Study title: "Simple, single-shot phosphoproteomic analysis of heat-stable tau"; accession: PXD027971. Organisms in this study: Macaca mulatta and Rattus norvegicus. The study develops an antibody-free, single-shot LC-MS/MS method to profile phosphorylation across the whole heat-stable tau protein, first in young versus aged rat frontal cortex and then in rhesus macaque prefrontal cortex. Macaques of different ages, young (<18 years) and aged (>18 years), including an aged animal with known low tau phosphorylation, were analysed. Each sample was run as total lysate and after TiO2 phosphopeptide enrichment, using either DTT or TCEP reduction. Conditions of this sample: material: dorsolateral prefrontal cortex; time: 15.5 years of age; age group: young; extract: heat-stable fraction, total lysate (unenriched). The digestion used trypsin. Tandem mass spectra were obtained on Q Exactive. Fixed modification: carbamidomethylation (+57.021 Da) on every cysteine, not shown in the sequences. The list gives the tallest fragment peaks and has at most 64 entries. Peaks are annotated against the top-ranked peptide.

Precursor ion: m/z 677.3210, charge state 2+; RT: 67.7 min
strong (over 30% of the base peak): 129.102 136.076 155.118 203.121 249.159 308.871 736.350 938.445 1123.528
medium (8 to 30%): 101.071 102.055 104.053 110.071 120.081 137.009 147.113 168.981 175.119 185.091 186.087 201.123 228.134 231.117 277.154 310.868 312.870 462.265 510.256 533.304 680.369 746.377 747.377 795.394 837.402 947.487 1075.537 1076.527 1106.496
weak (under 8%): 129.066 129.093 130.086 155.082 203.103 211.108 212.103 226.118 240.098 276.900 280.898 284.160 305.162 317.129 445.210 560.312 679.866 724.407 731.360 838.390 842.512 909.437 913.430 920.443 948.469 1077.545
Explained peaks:
147.11,y1
510.26,y4
736.35,y6
837.40,y7
938.45,y8
1123.53,y10
231.12,b2
129.10,y1-H2O
130.09,y1-NH3
920.44,y8-H2O
1106.50,y10-NH3
203.12,a2
317.13,internal MGQ
101.07,imm(Q)
102.06,imm(E)
104.05,imm(M)
120.08,imm(F)
Rank 1: VMGQTTPESFEK, 99%
Modifications: none | Theoretical neutral mass: 1352.6282 Da | Error: -0.6 ppm | Bonds covered: 6 of 11 | Measured neutral mass: 1352.627 Da